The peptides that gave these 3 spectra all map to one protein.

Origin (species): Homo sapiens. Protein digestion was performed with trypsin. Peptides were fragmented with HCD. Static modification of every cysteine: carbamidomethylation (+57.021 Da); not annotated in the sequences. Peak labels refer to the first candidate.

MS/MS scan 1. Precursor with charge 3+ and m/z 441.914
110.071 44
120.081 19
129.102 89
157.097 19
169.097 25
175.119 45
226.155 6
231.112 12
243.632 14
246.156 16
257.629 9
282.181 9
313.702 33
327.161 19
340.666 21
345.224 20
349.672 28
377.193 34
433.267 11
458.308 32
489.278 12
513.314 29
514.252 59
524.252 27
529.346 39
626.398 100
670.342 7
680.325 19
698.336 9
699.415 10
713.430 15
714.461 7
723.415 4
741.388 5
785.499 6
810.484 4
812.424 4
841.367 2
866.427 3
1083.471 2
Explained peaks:
  110.071 Imm-H
  169.097 int PA
  175.119 y1
  246.156 y2
  257.629 b4^2
  282.181 int PAI
  313.702 y6^2
  340.666 b6-H2O^2
  345.224 y3
  349.672 b6^2
  377.193 b3
  458.308 y4
  514.252 b4
  529.346 y5
  626.398 y6
  670.342 a6
  680.325 b6-H2O
  698.336 b6
  713.430 y7
  810.484 y8
  866.427 b8
Top hit: GYRHPSPAIVAR, high

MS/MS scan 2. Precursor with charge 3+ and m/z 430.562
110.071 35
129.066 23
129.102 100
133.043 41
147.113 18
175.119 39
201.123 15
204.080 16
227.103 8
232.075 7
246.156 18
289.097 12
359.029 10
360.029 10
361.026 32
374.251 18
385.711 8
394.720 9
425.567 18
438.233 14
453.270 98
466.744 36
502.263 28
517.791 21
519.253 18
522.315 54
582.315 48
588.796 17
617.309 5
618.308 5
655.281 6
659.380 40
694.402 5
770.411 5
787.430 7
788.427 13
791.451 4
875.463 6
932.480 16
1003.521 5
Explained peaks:
  110.071 Imm-H
  175.119 y1
  201.123 b2
  385.711 y6-NH3^2
  522.315 y4
  588.796 y10^2
  659.380 y5
  770.411 y6-NH3
  787.430 y6
Top hit: ISSSQQHPHLR, high

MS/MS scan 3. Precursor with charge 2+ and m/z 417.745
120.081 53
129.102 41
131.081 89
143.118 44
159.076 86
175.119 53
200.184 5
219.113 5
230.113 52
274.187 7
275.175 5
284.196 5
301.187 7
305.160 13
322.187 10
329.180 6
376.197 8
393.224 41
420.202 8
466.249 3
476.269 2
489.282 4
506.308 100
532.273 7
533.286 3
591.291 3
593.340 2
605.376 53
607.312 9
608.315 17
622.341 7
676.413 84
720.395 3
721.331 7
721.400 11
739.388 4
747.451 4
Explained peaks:
  120.081 Imm-F
  131.081 a2
  159.076 b2
  175.119 y1
  219.113 int AF
  230.113 b3
  284.196 int AVI
  301.187 a4
  305.160 y2-NH3
  322.187 y2
  329.180 b4
  376.197 y3-NH3
  393.224 y3
  489.282 y4-NH3
  506.308 y4
  605.376 y5
  676.413 y6
  747.451 y7
Top hit: SAAVIAFR, high

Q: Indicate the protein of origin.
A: Neurofibromin (NF1, P21359).